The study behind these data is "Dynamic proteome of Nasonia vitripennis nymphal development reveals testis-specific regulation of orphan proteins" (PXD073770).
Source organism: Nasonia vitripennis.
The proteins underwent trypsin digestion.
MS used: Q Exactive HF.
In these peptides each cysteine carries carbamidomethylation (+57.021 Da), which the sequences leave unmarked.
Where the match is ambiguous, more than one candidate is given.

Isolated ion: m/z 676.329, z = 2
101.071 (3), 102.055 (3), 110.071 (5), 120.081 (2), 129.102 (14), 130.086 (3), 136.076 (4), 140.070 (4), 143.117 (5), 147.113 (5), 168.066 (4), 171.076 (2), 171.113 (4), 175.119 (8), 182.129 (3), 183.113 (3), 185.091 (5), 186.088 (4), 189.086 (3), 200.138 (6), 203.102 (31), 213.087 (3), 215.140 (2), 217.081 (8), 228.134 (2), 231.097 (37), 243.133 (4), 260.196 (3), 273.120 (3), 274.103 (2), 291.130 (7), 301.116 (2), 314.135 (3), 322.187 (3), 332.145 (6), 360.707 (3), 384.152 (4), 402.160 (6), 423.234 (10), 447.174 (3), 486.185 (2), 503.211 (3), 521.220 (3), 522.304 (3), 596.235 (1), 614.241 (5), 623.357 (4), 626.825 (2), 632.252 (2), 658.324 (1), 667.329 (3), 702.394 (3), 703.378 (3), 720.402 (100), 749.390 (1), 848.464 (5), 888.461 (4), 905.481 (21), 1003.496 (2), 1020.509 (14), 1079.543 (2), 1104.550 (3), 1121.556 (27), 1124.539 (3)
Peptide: TETDGQPTVTFR (prob. 0.99)
Modified residues: none
Monoisotopic mass: 1350.6416 Da
Bonds covered: 10 of 11
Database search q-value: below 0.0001
Protein: Caspase-1 (100115867, A0A7M7GET5)
Location: 175-186
Organism: Nasonia vitripennis
Precursor neutral mass: 1350.643 Da
Stretches of unproven order: T1-E2
Labelled peaks:
y1	175.119
y2	322.187
y3	423.234
y4	522.304
y5	623.357
y6	720.402
y6++	360.707
y7	848.464
y8	905.481
y9	1020.509
y10	1121.556
b2	231.097
b3	332.145
b4	447.174
b6	632.252
y6-H2O	702.394
y6-NH3	703.378
y8-NH3	888.461
b2-H2O	213.087
b3-H2O	314.135
b5-H2O	486.185
b6-H2O	614.241
a2	203.102
precursor-H2O++	667.329
internal GQ	186.088
internal TD-CO	189.086
internal TD	217.081
internal TDG	274.103
internal DGQ	301.116
internal TDGQ	402.160
immonium Q	101.071
immonium E	102.055
immonium F	120.081